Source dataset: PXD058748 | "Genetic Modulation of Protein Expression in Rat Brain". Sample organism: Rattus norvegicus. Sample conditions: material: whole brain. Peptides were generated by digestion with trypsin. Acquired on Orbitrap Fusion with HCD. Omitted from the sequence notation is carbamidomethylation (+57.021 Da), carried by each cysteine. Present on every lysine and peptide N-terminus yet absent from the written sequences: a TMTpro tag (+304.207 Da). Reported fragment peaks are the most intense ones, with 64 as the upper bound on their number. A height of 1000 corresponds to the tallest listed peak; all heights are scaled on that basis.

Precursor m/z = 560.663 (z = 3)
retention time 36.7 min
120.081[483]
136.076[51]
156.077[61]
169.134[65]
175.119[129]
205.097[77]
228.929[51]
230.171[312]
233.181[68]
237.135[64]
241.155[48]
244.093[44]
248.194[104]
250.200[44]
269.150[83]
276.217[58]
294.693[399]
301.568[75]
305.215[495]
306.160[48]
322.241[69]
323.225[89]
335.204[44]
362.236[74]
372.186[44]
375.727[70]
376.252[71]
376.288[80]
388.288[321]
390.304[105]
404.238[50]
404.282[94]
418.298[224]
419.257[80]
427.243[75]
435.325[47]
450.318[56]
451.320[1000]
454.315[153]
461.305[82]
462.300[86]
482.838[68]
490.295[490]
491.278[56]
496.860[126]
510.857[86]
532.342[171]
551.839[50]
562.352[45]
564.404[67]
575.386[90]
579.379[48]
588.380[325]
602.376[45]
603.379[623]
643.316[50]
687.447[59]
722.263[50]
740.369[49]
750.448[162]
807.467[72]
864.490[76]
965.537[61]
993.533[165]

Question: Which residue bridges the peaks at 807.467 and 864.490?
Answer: They sit 57.023 apart, and that matches glycine (G) (residue mass 57.021).

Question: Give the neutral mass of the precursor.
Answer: Take the m/z, subtract 1.00728, multiply what remains by 3, and you get 1678.967 Da.

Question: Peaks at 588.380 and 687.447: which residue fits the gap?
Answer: The match is valine (V): gap 99.067, residue mass 99.068.

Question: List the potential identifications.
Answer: GGALFGGEVHK
Estimated probability: 99%

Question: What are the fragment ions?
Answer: y1 (451.320), y2 (588.380), y2^2 (294.693), y3 (687.447), b1 (362.236), b2 (419.257), b3 (490.295), b4 (603.379), b5 (750.448), b6 (807.467), b7 (864.490), b8 (993.533), a3 (462.300), a4 (575.386), a8 (965.537), int(FG) (205.097), int(VH) (237.135), int(GGE) (244.093), imm. F (120.081), intact tag (305.215)

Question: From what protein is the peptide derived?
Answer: Solute carrier family 25 member 3 (Tmpo, A0A8I6AFR4), residues 673 to 683.

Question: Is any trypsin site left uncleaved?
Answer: Zero.

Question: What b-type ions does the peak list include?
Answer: b1, b2, b3, b4, b5, b6, b7 and b8.